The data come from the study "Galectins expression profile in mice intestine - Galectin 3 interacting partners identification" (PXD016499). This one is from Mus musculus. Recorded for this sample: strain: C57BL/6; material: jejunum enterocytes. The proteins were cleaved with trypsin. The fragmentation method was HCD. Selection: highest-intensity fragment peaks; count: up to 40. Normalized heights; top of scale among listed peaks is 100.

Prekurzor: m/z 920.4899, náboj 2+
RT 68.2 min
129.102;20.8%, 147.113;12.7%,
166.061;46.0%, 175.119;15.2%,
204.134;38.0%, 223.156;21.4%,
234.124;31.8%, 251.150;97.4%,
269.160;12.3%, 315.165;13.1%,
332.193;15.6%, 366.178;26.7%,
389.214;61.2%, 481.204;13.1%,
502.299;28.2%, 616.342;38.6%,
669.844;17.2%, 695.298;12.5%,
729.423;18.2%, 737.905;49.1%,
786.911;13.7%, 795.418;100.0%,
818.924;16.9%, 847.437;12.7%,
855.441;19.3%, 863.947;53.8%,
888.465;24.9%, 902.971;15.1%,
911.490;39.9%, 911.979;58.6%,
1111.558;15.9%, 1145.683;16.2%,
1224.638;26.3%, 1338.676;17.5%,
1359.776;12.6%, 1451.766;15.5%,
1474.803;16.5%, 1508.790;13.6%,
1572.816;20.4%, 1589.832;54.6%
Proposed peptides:
  IHN[+0.9840]DVDRFLINLGQGK, almost certain
PTMs: deamidation on N3
Elemental formula: C81H130N24O25
Monoisotopic mass: 1838.9639 Da
Share of listed intensity explained: 87%
Bonds covered: 12 of 15
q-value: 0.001
Protein's organism: Mus musculus
Residues whose order the peaks leave open: V5-D6, R7-L9
Fragment annotation: 129.102 [y1-H2O]; 147.113 [y1]; 204.134 [y2]; 223.156 [a2]; 251.150 [b2]; 315.165 [y3-NH3]; 332.193 [y3]; 366.178 [b3]; 389.214 [y4]; 481.204 [b4]; 502.299 [y5]; 616.342 [y6]; 669.844 [b11++]; 695.298 [b6]; 729.423 [y7]; 737.905 [y13++]; 786.911 [y14-NH3++]; 795.418 [y14++]; 818.924 [b14++]; 847.437 [b15++]; 855.441 [y15-NH3++]; 863.947 [y15++]; 911.490 [precursor-H2O++]; 911.979 [precursor-NH3++]; 1111.558 [b9]; 1145.683 [y10]; 1224.638 [b10]; 1338.676 [b11]; 1359.776 [y12]; 1451.766 [b12]; 1474.803 [y13]; 1508.790 [b13]; 1572.816 [y14-NH3]; 1589.832 [y14]